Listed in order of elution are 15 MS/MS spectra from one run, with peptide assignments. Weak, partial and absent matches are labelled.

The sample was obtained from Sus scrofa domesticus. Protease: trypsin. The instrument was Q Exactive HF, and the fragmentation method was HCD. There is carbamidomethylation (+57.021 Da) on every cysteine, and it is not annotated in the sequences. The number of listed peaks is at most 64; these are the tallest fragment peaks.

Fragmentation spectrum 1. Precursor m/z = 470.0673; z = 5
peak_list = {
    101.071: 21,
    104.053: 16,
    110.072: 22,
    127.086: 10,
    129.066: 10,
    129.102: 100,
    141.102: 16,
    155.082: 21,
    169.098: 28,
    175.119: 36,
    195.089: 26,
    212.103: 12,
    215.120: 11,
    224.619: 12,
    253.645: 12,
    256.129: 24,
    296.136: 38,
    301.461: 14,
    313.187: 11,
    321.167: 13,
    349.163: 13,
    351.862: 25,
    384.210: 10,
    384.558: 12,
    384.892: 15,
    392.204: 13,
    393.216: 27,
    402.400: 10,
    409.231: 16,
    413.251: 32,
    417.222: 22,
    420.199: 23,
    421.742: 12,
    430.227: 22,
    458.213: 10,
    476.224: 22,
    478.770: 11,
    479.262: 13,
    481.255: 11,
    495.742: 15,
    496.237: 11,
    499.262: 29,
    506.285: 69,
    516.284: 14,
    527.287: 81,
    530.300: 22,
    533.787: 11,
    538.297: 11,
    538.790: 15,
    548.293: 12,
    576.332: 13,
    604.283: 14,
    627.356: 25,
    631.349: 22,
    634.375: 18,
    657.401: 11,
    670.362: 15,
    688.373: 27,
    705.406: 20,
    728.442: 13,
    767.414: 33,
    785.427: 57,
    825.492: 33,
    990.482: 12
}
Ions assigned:
657.40: y6
728.44: y7
825.49: y8
413.25: y8^2+
576.33: y12^2+
384.56: y12^3+
499.26: b5
627.36: b6
533.79: b11^2+
129.10: y1-18
527.29: y5-17
767.41: y16-17^2+
481.26: b5-18
256.13: internal ASP
313.19: internal PSK
384.89: y12^3+ iso1
Suggested sequence: RASPSKPASPSKPASAPAIRPGSK via the M+1 peak, very likely, 90%

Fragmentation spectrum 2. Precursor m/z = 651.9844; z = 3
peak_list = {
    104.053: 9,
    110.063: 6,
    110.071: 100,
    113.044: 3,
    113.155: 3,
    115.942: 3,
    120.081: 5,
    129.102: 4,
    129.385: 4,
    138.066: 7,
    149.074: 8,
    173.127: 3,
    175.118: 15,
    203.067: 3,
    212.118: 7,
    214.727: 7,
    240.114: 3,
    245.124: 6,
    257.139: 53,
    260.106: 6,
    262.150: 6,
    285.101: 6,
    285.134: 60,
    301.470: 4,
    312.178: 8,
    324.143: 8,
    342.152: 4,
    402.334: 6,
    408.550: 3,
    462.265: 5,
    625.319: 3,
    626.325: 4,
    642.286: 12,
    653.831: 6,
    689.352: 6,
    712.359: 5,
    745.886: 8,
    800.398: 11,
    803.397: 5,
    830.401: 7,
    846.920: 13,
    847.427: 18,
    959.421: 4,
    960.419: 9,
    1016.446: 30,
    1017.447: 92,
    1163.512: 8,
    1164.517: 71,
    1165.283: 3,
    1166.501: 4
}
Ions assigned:
175.12: y1
312.18: y2
625.32: y10^2+
653.83: y11^2+
689.35: y12^2+
745.89: y13^2+
803.40: y14^2+
846.92: y15^2+
260.11: b2
104.05: immonium M
110.07: immonium H
847.43: y15^2+ iso1
Suggested sequence: MQSDLAGLQEGRQPEHR via the M+2 peak, near certain, 98%

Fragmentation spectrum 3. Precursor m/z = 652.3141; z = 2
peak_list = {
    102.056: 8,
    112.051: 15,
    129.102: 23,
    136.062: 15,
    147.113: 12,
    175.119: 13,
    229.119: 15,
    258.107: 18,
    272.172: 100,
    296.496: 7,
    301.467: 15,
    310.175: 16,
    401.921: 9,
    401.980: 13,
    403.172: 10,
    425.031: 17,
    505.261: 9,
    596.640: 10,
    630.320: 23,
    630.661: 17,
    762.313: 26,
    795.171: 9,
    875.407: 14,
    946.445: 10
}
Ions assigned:
175.12: y1
272.17: y2
762.31: y7
875.41: y8
946.45: y9
258.11: b3
229.12: internal EV
102.06: immonium E
Suggested sequence: AGEVALGASCDPR via the M+1 peak, near certain, 99%

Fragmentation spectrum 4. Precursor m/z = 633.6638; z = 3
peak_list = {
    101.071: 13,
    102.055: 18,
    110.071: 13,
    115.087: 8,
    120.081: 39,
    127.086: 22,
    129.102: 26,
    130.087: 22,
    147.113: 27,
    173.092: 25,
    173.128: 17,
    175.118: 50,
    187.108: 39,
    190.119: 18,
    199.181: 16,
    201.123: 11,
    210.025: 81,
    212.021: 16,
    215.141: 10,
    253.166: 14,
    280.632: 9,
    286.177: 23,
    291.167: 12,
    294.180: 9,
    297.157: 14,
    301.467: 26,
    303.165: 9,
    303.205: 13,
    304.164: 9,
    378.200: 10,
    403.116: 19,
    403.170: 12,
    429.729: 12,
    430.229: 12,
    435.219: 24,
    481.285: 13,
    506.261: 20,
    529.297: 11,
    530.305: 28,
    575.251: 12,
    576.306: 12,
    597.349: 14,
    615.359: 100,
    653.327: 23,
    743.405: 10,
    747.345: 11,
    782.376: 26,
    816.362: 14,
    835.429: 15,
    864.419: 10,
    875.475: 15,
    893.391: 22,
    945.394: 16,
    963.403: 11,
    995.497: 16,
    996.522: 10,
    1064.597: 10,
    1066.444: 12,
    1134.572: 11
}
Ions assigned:
147.11: y1
291.17: y3
378.20: y4
435.22: y5
506.26: y6
653.33: y7
782.38: y8
875.48: b7
129.10: y1-18
130.09: y1-17
187.11: y2-17
429.73: b7-17^2+
101.07: immonium Q
102.06: immonium E
120.08: immonium F
430.23: b7-17^2+ iso1
Suggested sequence: KRELFSNLQEFAGSSGK via the M+1 peak, near certain, 99%

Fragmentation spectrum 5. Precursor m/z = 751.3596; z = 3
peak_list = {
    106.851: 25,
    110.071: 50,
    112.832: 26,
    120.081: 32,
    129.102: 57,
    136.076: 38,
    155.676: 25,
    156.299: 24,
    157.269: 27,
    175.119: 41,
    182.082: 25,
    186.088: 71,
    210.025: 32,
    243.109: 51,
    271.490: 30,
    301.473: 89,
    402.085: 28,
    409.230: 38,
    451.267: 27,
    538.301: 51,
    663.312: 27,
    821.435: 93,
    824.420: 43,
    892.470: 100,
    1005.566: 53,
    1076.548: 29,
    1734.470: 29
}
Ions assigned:
175.12: y1
409.23: y3
821.44: y8
892.47: y9
1005.57: y10
824.42: y17^2+
186.09: b2
243.11: b3
110.07: immonium H
Suggested sequence: NAGMETPSGVCAALAGAGVQPHR via the M+1 peak, very likely, 90%

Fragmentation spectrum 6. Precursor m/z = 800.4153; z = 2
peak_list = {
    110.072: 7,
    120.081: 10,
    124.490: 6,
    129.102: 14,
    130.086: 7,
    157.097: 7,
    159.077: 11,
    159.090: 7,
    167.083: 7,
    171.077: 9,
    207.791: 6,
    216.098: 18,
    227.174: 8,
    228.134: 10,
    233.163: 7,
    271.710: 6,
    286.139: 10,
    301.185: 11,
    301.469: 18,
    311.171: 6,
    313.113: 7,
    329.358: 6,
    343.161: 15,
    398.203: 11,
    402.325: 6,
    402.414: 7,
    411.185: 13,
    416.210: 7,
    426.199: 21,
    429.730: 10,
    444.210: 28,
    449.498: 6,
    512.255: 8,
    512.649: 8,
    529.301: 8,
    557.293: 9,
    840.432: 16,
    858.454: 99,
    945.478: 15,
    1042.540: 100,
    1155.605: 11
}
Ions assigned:
858.45: y8
429.73: y8^2+
945.48: y9
1042.54: y10
1155.61: y11
159.08: b2
216.10: b3
444.21: b5
557.29: b6
129.10: y1-18
130.09: y1-17
840.43: y8-18
311.17: b4-18
426.20: b5-18
416.21: a5
529.30: a6
228.13: internal GGL
286.14: internal GLD
343.16: internal GGLD
411.19: internal PPTD
Suggested sequence: TGGLDLPSPPTDTSLK via the M+1 peak, very likely, 90%

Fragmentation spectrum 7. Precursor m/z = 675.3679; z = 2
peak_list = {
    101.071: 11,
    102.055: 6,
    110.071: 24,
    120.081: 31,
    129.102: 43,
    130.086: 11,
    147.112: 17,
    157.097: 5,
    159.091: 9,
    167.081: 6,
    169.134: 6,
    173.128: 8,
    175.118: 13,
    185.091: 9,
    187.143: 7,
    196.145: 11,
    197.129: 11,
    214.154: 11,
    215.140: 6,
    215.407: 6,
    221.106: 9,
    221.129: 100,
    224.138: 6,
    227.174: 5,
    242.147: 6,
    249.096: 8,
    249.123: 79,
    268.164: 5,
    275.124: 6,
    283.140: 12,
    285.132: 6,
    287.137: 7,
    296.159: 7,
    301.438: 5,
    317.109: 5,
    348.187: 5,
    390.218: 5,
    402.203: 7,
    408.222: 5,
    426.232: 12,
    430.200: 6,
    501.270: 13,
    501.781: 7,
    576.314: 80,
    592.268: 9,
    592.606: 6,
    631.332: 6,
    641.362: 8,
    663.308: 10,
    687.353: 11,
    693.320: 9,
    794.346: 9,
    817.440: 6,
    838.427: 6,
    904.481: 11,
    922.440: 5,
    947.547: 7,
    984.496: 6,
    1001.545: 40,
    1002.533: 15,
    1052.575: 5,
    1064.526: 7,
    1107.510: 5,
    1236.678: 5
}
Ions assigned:
147.11: y1
576.31: y5
817.44: y7
904.48: y8
1001.55: y9
501.27: y9^2+
249.12: b2
348.19: b3
129.10: y1-18
130.09: y1-17
687.35: y6-17
984.50: y9-17
221.13: a2
157.10: internal PS-28
167.08: internal PS-18
169.13: internal VP-28
185.09: internal PS
197.13: internal VP
214.15: internal LQ-28
242.15: internal LQ
283.14: internal QPG
426.23: internal PSLQ
101.07: immonium Q
120.08: immonium F
Suggested sequence: TFVPSLQPGQFK via the M+1 peak, near certain, 99%

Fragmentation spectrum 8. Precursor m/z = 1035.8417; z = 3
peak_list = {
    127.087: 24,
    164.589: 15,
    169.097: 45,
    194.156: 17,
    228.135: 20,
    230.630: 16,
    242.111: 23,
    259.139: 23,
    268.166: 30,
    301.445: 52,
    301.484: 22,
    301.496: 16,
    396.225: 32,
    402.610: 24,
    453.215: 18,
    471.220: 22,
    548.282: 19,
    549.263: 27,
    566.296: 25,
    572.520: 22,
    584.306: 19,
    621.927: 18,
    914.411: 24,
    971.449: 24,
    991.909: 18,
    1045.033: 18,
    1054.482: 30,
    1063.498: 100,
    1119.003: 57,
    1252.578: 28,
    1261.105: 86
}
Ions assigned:
914.41: y8
971.45: y17^2+
1063.50: y19^2+
1261.11: y23^2+
242.11: b3
471.22: b5
584.31: b6
1054.48: y19-18^2+
1119.00: y20-17^2+
1252.58: y23-17^2+
453.22: b5-18
566.30: b6-18
127.09: a2
169.10: internal PA
228.14: internal VQ
268.17: internal PAV
396.23: internal PAVQ
Suggested sequence: GPSQTLPAVQPSGPINMEETRPEGSYFSK via the M+1 peak, toss-up, 60%

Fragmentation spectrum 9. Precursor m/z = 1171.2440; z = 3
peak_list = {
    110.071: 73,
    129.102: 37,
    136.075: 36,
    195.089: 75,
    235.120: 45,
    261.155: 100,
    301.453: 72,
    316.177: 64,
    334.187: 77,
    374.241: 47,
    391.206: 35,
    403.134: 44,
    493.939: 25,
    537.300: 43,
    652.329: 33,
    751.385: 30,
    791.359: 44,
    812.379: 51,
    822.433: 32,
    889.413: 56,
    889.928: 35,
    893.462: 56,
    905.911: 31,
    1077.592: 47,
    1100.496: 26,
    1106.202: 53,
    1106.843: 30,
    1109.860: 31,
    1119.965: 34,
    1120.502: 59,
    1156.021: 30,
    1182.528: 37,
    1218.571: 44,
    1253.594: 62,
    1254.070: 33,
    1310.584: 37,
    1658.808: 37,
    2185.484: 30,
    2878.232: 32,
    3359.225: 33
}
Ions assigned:
261.16: y2
374.24: y3
537.30: y4
652.33: y5
751.39: y6
822.43: y7
893.46: y8
1077.59: y10
334.19: b3
391.21: b4
889.41: b16^2+
1182.53: b21^2+
1253.59: b23^2+
129.10: y1-18
316.18: b3-18
195.09: internal HG
235.12: internal PH
110.07: immonium H
136.08: immonium Y
Suggested sequence: VPHGPILGYREPACDDVETEQAALAAVDYINK, very likely, 90%

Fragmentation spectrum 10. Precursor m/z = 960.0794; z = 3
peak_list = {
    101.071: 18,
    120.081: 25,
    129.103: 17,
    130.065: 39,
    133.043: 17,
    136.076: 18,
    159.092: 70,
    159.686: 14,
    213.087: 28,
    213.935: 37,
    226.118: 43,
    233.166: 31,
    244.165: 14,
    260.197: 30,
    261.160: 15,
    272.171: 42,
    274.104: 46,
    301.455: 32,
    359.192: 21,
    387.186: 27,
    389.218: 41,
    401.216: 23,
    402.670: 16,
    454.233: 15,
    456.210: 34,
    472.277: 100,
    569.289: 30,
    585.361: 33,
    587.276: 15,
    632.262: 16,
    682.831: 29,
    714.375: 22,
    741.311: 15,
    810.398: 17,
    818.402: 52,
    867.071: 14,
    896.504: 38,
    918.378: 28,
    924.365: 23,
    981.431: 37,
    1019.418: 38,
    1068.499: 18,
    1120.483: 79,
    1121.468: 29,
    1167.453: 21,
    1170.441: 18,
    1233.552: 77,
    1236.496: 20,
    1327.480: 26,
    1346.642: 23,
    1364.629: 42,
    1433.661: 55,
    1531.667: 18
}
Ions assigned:
244.17: y2
818.40: y7
1068.50: y9
1364.63: y13
682.83: y13^2+
632.26: b6
924.37: b8
1167.45: b10
1327.48: b11
129.10: y1-18
1346.64: y13-18
226.12: internal PGA
120.08: immonium F
133.04: immonium C(cam)
136.08: immonium Y
159.09: immonium W
Suggested sequence: TRDGSDYEGWCWPGAASYPDFTNPK via the M+1 peak, very likely, 90%

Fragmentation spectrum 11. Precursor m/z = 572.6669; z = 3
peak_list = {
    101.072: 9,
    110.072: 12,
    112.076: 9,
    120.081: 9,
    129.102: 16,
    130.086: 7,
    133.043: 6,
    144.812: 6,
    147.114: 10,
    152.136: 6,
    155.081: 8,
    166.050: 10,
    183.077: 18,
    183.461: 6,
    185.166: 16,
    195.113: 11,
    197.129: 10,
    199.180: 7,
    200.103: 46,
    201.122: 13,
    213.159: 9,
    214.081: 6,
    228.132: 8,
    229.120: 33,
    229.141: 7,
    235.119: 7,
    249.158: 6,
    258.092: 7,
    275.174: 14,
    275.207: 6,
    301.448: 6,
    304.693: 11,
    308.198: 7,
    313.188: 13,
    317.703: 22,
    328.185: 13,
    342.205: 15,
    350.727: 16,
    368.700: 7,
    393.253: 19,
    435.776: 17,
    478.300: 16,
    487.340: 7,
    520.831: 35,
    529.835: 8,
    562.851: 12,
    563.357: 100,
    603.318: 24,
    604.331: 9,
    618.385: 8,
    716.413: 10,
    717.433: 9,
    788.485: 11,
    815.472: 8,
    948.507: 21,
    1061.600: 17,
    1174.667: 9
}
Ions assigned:
147.11: y1
275.21: y2
618.39: y5
788.49: y7
948.51: y8
1061.60: y9
1174.67: y10
200.10: b2
313.19: b3
129.10: y1-18
130.09: y1-17
183.08: b2-17
101.07: immonium Q
133.04: immonium C(cam)
Suggested sequence: AQIVELLCAVETLKK via the M+1 peak, near certain, 99%

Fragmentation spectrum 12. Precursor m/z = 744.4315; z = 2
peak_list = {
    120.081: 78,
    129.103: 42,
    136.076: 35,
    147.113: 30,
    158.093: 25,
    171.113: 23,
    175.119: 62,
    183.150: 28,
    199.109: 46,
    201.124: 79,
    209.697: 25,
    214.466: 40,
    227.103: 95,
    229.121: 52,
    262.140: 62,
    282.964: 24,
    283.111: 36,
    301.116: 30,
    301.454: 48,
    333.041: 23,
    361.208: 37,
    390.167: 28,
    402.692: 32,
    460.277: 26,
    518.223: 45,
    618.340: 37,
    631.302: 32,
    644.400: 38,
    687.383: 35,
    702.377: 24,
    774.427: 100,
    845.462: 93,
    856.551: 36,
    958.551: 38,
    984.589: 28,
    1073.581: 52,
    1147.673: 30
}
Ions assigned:
147.11: y1
262.14: y2
361.21: y3
460.28: y4
644.40: y6
856.55: y8
1147.67: y10
687.38: y12^2+
129.10: y1-18
183.15: a2
390.17: internal PEY
518.22: internal PEYQ
136.08: immonium Y
Suggested sequence: IPEYQLVALVVDK via the M+1 peak, near certain, 99%

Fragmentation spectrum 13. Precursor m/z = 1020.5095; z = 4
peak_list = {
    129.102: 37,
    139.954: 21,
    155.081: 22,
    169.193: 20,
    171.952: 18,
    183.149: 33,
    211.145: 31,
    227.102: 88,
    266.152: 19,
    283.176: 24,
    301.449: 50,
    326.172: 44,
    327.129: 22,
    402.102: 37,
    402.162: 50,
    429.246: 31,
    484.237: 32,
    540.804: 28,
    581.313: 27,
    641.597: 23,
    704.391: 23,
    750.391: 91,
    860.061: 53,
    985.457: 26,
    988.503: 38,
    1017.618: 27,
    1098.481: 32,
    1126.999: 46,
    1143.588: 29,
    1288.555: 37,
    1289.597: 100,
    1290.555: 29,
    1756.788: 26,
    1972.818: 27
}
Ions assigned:
429.25: y4
750.39: y7
988.50: y9
985.46: y18^2+
1098.48: y20^2+
1127.00: y21^2+
1289.60: y24^2+
860.06: y24^3+
484.24: b5
129.10: y1-18
1143.59: b12-18
326.17: internal PEV
402.16: internal DQGT
Suggested sequence: DGTPLPLSPSPVLLLPEVGPEDQGTYSCVATHPSHGPQK via the M+1 peak, toss-up, 60%

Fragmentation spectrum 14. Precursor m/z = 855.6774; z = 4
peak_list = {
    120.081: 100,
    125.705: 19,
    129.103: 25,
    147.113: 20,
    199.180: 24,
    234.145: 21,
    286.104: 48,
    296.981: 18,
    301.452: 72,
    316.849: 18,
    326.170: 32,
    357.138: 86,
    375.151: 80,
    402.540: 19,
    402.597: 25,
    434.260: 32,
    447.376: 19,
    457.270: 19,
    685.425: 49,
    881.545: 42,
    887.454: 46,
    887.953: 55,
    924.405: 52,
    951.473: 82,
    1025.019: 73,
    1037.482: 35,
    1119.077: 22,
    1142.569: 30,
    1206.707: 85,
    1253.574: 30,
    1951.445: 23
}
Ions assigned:
147.11: y1
234.15: y2
434.26: y4
887.45: y16^2+
951.47: y18^2+
1025.02: y19^2+
924.41: b9
1037.48: b10
129.10: y1-18
1253.57: b12-18
120.08: immonium F
887.95: y16^2+ iso1
Suggested sequence: TVIGDHGDEIFSVFGAPFLRGDAPEEEVSLSK via the M+1 peak, very likely, 90%

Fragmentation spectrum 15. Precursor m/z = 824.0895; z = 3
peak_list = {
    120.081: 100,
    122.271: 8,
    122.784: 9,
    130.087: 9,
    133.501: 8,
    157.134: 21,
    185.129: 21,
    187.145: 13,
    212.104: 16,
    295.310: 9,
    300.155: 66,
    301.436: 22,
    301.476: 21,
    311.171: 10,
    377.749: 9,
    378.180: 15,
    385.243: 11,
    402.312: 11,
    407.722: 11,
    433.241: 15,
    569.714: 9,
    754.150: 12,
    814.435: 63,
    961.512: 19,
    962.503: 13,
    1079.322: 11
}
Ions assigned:
433.24: y4
814.44: y8
407.72: y8^2+
961.51: y9
185.13: b2
300.16: b3
130.09: y1-17
157.13: a2
212.10: internal PN
311.17: internal PNV
120.08: immonium F
Suggested sequence: ALDLPSSGEGLAFFTFPNVANATK via the M+3 peak, toss-up, 60%